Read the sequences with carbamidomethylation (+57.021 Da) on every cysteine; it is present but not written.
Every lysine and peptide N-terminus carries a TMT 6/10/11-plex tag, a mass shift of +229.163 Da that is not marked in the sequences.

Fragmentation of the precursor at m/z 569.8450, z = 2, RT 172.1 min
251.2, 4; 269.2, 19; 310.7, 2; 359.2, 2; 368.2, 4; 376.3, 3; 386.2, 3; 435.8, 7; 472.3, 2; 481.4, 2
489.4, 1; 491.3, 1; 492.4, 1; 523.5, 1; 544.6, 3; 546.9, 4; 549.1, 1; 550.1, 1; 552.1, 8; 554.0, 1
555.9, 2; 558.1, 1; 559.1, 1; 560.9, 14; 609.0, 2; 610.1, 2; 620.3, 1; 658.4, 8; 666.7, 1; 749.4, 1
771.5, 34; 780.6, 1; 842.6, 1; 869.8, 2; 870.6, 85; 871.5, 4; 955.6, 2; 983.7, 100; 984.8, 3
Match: ELWLVIH
Estimated probability: 0.99
Modifications: only the fixed ones; Formula: C53[13C]4H88N11[15N]O12; Error: +0.5 ppm; Share of listed intensity explained: 83%; Bonds covered: 5 of 6; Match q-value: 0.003; Protein: Cytochrome b5 type B (CYB5B, O43169); Neutral mass: 1137.675 Da; Cleavage: one end was not made by the enzyme
Peak identities: 251.2 y2-H2O, 269.2 y2, 368.2 y3, 472.3 b2, 560.9 prec-H2O++, 658.4 b3, 771.5 b4, 870.6 b5, 871.5 b5 isotope, 955.6 a6, 983.7 b6, 984.8 b6 isotope

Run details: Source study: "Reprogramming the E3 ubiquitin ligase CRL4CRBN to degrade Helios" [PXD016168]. The sample analysed here came from Homo sapiens. Conditions of this sample: run type: fraction series; strain: Jurkat; material: cells; health: T-cell acute lymphoblastic leukemia cell line; time: 4 hours; tmt channels: vehicle (DMSO) x3, ALV1 1 µM, ALV2 1 µM; fraction: 14. Digested with trypsin. Spectra from Orbitrap Fusion Lumos, fragmentation method CID. Fragments were measured at unit resolution, so match them within 0.5 m/z.